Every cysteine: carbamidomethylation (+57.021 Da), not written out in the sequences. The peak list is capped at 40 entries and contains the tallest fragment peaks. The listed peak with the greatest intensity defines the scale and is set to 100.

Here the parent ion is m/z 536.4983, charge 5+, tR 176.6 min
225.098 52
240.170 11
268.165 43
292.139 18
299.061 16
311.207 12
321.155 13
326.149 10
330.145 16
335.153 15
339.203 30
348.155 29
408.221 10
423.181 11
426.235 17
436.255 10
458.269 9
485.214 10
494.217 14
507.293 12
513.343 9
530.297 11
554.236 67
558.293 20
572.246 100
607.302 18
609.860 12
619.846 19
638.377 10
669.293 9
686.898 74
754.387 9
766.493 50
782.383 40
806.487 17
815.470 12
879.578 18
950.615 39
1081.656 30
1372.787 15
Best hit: SHPYSPLPGLASVPGHMALPRPGVIK, confident, 99%
PTMs: none
Calculated mass: 2677.4526 Da
Error: +0.9 ppm
Matched intensity: 86%
Source protein: Fos-related antigen 2 (FOSL2, P15408)
Protein positions: 79-104
Order taken from the database: S1-H2, P3-Y4, P8-L10, A11-V13, P20-R21, P22-K26
Explained peaks: 513.343 = y(5)+, 766.493 = y(7)+, 879.578 = y(8)+, 950.615 = y(9)+, 1081.656 = y(10)+, 609.860 = y(11)++, 638.377 = y(12)++, 1372.787 = y(13)+, 686.898 = y(13)++, 458.269 = y(13)+++, 815.470 = y(16)++, 225.098 = b(2)+, 485.214 = b(4)+, 572.246 = b(5)+, 669.293 = b(6)+, 335.153 = b(6)++, 782.383 = b(7)+, 554.236 = b(5)-H2O+, 326.149 = b(6)-H2O++, 754.387 = a(7)+, 268.165 = internal LPG, 292.139 = internal PGH, 330.145 = internal PYS-H2O, 339.203 = internal PGLA, 348.155 = internal PYS, 423.181 = internal PGHM, 426.235 = internal PGLAS, 494.217 = internal PGHMA, 558.293 = internal PYSPL, 607.302 = internal PGHMAL

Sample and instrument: The analysed material came from Homo sapiens. Sample conditions: material: cell line; strain: JHOS2. Proteolysis: trypsin. Dissociation method: HCD.